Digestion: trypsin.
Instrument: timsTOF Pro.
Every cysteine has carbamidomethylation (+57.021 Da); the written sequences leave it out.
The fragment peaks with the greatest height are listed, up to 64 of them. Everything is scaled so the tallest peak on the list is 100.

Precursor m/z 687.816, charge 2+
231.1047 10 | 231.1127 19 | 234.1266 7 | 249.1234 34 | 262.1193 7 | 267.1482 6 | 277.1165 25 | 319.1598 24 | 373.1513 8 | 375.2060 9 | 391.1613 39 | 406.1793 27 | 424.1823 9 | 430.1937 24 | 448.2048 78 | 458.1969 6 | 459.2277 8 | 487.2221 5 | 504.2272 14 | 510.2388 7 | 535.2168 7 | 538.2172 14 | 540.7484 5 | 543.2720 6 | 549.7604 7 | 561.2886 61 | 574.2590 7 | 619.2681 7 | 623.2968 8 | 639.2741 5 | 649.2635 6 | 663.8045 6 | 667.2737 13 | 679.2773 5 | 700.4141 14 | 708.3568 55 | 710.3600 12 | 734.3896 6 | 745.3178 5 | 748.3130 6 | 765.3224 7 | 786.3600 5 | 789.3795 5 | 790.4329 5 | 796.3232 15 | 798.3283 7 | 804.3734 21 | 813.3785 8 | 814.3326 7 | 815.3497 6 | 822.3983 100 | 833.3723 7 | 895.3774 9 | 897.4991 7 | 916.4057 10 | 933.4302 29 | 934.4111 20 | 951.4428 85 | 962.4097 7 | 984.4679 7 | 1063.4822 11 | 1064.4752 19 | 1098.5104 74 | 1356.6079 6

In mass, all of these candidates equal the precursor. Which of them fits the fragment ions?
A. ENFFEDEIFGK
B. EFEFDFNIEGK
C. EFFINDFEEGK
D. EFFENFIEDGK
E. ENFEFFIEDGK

Choice D, EFFENFIEDGK.

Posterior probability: 0.99
Peak labels:
249.1234	a2
262.1193	internal NF
277.1165	b2
319.1598	y3
373.1513	internal FEN-H2O
375.2060	internal NFI
391.1613	internal FEN
406.1793	b3-H2O
424.1823	b3
430.1937	y4-H2O
448.2048	y4
535.2168	b4-H2O
540.7484	y9-H2O^2+
543.2720	y5-H2O
549.7604	y9^2+
561.2886	y5
623.2968	y10^2+
639.2741	a5
649.2635	b5-H2O
667.2737	b5
708.3568	y6
796.3232	b6-H2O
814.3326	b6
822.3983	y7
933.4302	y8-H2O
934.4111	y8-NH3
951.4428	y8
1098.5104	y9